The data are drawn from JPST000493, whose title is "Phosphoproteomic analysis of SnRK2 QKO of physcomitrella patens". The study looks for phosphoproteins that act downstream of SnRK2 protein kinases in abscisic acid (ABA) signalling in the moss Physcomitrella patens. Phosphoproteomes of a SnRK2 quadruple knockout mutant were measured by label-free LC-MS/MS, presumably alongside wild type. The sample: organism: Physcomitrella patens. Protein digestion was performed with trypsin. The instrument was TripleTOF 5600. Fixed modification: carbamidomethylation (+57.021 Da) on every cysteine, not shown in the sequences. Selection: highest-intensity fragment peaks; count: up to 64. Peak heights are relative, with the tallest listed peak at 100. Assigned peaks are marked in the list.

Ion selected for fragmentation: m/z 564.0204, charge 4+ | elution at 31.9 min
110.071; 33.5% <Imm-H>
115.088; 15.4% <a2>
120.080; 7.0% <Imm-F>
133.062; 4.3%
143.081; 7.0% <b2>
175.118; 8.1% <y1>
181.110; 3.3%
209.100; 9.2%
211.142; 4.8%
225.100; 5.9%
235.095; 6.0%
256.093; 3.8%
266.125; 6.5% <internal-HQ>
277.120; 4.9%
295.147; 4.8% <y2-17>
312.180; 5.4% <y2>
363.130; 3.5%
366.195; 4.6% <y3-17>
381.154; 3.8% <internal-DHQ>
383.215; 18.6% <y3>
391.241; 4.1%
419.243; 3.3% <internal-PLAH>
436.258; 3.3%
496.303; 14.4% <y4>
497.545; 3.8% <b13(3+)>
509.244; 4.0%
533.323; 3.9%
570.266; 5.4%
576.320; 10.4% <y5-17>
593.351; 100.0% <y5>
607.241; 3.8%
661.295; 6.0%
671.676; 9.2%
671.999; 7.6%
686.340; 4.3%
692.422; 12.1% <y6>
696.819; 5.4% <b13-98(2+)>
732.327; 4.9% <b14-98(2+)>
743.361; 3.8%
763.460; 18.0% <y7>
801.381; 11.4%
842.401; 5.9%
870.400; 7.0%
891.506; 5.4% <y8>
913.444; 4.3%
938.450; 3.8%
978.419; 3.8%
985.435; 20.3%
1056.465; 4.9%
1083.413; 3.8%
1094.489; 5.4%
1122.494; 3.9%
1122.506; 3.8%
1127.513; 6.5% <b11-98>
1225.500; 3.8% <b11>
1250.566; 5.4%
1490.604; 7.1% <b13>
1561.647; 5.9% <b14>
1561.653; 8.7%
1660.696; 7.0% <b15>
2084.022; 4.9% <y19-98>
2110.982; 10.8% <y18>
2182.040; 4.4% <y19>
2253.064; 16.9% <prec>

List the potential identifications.
AADS[+79.9663]PARDFVDHQAVPLAHR (99%)

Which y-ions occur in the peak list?
y1, y2, y3, y4, y5, y6, y7, y8, y18 and y19.

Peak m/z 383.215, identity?
The signal at m/z 383.215 is annotated y3: the last 3 residues (AHR), charge 1+.

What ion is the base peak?
Peak at m/z 593.351, assigned y5: the last 5 residues (PLAHR), charge 1+.

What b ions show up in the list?
b2, b11, b13, b14 and b15.